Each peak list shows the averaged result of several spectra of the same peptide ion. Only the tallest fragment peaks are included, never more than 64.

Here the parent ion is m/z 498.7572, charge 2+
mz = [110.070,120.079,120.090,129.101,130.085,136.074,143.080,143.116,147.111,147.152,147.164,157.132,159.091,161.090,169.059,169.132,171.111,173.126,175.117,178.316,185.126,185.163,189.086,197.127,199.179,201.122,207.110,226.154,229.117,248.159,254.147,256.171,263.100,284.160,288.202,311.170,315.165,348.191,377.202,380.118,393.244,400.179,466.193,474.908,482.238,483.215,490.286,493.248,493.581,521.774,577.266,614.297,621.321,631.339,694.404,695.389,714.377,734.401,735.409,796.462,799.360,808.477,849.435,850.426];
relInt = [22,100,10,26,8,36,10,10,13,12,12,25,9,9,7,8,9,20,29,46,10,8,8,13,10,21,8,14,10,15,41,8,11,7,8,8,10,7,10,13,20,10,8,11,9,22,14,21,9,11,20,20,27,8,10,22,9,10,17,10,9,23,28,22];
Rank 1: FN(+0.98)LMLETK
Est. probability: 99%
Could also be: none
Modified residues: deamidation on N2
Chemical formula: C45H73N9O14S
Theoretical neutral mass: 995.4998 Da
From protein: Dihydrolipoyl dehydrogenase (lpdA, P0A9P0)
Protein positions: 230-237
Annotated peaks: imm(F) (120.079); y1-H2O (129.101); y1-NH3 (130.085); y1 (147.111); y2 (248.159); b2 (263.100); y5++ (311.170); a3 (348.191); y3 (377.202); y4 (490.286); y5 (621.321); y6 (734.401); y7 (849.435); y7 13C (850.426)

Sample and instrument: The sample originates from Escherichia coli. Fragmented by HCD.